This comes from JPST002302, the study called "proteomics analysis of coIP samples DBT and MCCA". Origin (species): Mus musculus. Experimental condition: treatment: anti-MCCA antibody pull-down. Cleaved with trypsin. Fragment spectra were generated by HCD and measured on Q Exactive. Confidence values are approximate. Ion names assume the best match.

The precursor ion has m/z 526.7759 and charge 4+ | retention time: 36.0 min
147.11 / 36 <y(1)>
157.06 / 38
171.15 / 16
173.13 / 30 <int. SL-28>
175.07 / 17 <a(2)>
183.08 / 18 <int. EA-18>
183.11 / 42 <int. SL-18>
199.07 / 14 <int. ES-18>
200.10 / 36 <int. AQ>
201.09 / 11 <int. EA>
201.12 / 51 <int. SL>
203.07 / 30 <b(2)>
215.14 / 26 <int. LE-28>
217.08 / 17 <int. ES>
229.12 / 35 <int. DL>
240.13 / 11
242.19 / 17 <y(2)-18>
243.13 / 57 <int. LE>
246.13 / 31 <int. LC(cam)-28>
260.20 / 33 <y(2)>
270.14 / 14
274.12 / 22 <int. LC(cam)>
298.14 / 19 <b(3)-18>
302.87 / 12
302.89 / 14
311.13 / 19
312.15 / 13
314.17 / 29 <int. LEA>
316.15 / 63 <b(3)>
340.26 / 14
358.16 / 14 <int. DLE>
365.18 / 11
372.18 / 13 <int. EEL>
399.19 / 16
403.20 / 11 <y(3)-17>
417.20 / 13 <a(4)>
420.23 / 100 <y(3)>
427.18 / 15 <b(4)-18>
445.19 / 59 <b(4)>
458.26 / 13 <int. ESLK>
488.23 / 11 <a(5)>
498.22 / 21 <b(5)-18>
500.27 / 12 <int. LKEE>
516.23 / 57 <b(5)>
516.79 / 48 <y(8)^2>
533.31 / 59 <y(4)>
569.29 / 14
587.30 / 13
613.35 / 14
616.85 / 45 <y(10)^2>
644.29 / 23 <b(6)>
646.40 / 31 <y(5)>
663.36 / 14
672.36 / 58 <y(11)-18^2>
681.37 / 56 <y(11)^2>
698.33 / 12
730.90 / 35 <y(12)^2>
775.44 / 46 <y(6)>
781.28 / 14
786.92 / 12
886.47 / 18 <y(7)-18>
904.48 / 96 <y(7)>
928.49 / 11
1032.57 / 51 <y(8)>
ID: SDLEAQVESLKEELLC(cam)LK [tentative] or SDLEAQVESLKEELIC(cam)LK [tentative]
Leucine and isoleucine cannot be told apart here.
Neutral mass: 2103.074 Da